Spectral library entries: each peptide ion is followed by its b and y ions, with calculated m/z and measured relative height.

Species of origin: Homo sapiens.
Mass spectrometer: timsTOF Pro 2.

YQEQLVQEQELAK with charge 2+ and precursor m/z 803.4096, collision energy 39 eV
- 218.150 | 46 (y2+)
- 292.129 | 532 (b2+)
- 331.234 | 199 (y3+)
- 421.172 | 624 (b3+)
- 460.277 | 116 (y4+)
- 549.230 | 356 (b4+)
- 588.335 | 185 (y5+)
- 662.314 | 449 (b5+)
- 717.378 | 559 (y6+)
- 761.383 | 240 (b6+)
- 845.436 | 999 (y7+)
- 889.441 | 194 (b7+)
- 944.505 | 398 (y8+)
- 1057.589 | 120 (y9+)
- 1146.543 | 153 (b9+)
- 1185.647 | 204 (y10+)
- 1314.690 | 116 (y11+)

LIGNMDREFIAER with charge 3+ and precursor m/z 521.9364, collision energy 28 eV
- 227.175 | 439 (b2+)
- 304.162 | 269 (y2+)
- 375.199 | 274 (y3+)
- 488.283 | 999 (y4+)
- 583.785 | 187 (y9++)
- 595.305 | 159 (b10++)
- 640.806 | 258 (y10++)
- 669.317 | 977 (y11++)
- 725.859 | 274 (y12++)

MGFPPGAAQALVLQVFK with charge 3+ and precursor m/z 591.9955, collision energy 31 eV
- 294.181 | 874 (y2+)
- 367.234 | 458 (y6++)
- 521.308 | 915 (y4+)
- 530.243 | 500 (b5+)
- 634.392 | 811 (y5+)
- 658.302 | 999 (b7+)
- 671.398 | 936 (y13++)
- 719.924 | 645 (y14++)
- 729.339 | 541 (b8+)
- 733.461 | 811 (y6+)
- 846.545 | 770 (y7+)
- 857.397 | 500 (b9+)

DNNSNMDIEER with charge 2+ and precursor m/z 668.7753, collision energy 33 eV
- 304.162 | 999 (y2+)
- 344.120 | 955 (b3+)
- 433.204 | 488 (y3+)
- 546.288 | 577 (y4+)
- 661.315 | 777 (y5+)
- 676.236 | 910 (b6+)
- 792.356 | 222 (y6+)
- 906.399 | 222 (y7+)
- 1107.474 | 511 (y9+)

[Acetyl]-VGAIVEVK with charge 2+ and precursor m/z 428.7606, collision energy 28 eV
- 246.181 | 624 (y2+)
- 270.145 | 556 (b3+)
- 383.229 | 511 (b4+)
- 474.292 | 795 (y4+)
- 587.376 | 999 (y5+)
- 611.340 | 431 (b6+)
- 710.408 | 125 (b7+)

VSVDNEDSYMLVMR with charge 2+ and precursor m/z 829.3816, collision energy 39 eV
- 306.159 | 586 (y2+)
- 401.203 | 853 (b4+)
- 405.228 | 999 (y3+)
- 518.312 | 573 (y4+)
- 644.289 | 320 (b6+)
- 759.316 | 546 (b7+)
- 812.416 | 613 (y6+)
- 846.348 | 333 (b8+)
- 899.448 | 146 (y7+)
- 1009.411 | 266 (b9+)
- 1014.475 | 306 (y8+)
- 1257.560 | 133 (y10+)
- 1372.587 | 186 (y11+)

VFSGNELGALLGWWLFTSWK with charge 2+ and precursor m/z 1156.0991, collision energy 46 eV
- 333.192 | 574 (y2+)
- 420.224 | 213 (y3+)
- 521.272 | 489 (y4+)
- 634.283 | 276 (b6+)
- 668.340 | 808 (y5+)
- 747.367 | 999 (b7+)
- 781.424 | 850 (y6+)
- 875.426 | 213 (b9+)
- 988.510 | 531 (b10+)
- 1101.594 | 744 (b11+)
- 1210.604 | 255 (y9+)

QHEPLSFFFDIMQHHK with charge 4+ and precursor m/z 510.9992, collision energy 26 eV
- 266.125 | 278 (b2+)
- 284.172 | 759 (y2+)
- 395.167 | 480 (b3+)
- 397.211 | 493 (y6++)
- 421.231 | 544 (y3+)
- 454.724 | 670 (y7++)
- 492.220 | 582 (b4+)
- 528.258 | 519 (y8++)
- 549.289 | 126 (y4+)
- 601.792 | 999 (y9++)
- 605.304 | 341 (b5+)
- 675.327 | 329 (y10++)
- 680.330 | 303 (y5+)
- 681.330 | 291 (b11++)
- 692.336 | 430 (b6+)
- 793.414 | 303 (y6+)
- 908.441 | 443 (y7+)
- 1055.509 | 152 (y8+)

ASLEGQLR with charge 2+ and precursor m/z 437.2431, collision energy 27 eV
- 288.203 | 374 (y2+)
- 416.262 | 260 (y3+)
- 473.283 | 938 (y4+)
- 602.326 | 999 (y5+)
- 715.410 | 497 (y6+)
- 802.442 | 189 (y7+)

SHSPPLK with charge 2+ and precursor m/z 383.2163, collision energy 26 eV
- 312.130 | 682 (b3+)
- 357.250 | 999 (y3+)
- 409.183 | 512 (b4+)
- 454.302 | 779 (y4+)
- 541.334 | 134 (y5+)
- 619.320 | 536 (b6+)

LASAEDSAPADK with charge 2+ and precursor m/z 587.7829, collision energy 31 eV
- 262.140 | 999 (y2+)
- 430.230 | 301 (y4+)
- 472.240 | 657 (b5+)
- 588.299 | 137 (y6+)
- 703.326 | 958 (y7+)
- 832.368 | 630 (y8+)
- 903.405 | 465 (y9+)
- 990.437 | 329 (y10+)
- 1061.475 | 534 (y11+)

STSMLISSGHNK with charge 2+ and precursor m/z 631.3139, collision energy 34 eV
- 398.215 | 185 (y3+)
- 520.244 | 571 (b5+)
- 542.268 | 728 (y5+)
- 629.300 | 157 (y6+)
- 742.384 | 200 (y7+)
- 855.468 | 999 (y8+)
- 986.509 | 328 (y9+)
- 1073.541 | 157 (y10+)

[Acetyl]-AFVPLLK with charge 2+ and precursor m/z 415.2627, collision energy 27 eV
- 260.197 | 425 (y2+)
- 360.192 | 448 (b3+)
- 373.281 | 402 (y3+)
- 457.245 | 115 (b4+)
- 470.334 | 999 (y4+)
- 569.402 | 586 (y5+)
- 570.329 | 126 (b5+)
- 716.471 | 276 (y6+)

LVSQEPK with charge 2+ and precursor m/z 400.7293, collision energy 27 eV
- 213.160 | 117 (b2+)
- 244.166 | 261 (y2+)
- 373.208 | 188 (y3+)
- 428.250 | 126 (b4+)
- 501.267 | 135 (y4+)
- 588.299 | 999 (y5+)
- 687.367 | 397 (y6+)